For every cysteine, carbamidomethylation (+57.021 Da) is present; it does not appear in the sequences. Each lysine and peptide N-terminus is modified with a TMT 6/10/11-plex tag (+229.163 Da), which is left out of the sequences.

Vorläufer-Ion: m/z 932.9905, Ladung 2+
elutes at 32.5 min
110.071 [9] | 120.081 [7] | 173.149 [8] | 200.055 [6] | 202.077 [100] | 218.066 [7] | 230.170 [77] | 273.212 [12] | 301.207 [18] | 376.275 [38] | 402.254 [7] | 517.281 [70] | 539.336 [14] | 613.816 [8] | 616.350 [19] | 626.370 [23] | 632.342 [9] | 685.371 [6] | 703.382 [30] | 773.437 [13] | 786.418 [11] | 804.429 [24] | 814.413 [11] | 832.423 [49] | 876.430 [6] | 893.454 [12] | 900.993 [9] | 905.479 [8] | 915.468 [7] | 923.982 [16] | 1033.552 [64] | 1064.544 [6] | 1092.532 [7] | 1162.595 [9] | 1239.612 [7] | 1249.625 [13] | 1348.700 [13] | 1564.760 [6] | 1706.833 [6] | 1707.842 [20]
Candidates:
1) ATDVSEPYFSYK	near certain
Modifications: only the fixed ones | Elemental formula: C81[13C]8H131N15[15N]2O26 | Monoisotopic mass: 1863.9660 Da | Intensity explained: 71% | Bonds covered: 10 of 11 | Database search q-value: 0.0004 | Precursor neutral mass: 1863.966 Da | Peptide ends: one end was not made by the enzyme | Order taken from the database: P7-Y8
Interpreted peaks: [(120.081, "imm. F"), (230.170, "cleaved tag"), (273.212, "a1"), (301.207, "b1"), (376.275, "y1"), (402.254, "b2"), (517.281, "b3"), (539.336, "y2"), (616.350, "b4"), (626.370, "y3"), (685.371, "b5-18"), (703.382, "b5"), (773.437, "y4"), (804.429, "a6"), (814.413, "b6-18"), (832.423, "b6"), (923.982, "precursor-18^2"), (1033.552, "y6"), (1064.544, "a8"), (1092.532, "b8"), (1162.595, "y7"), (1239.612, "b9"), (1249.625, "y8"), (1348.700, "y9"), (1564.760, "y11")]

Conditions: Sample organism: Chryseobacterium sp. P567. Sample conditions: strain: WX1; material: cells; time: 24 h; medium: doxycycline degradation medium. Enzymatic digestion was performed using trypsin. Measured on Orbitrap Exploris 480 (HCD).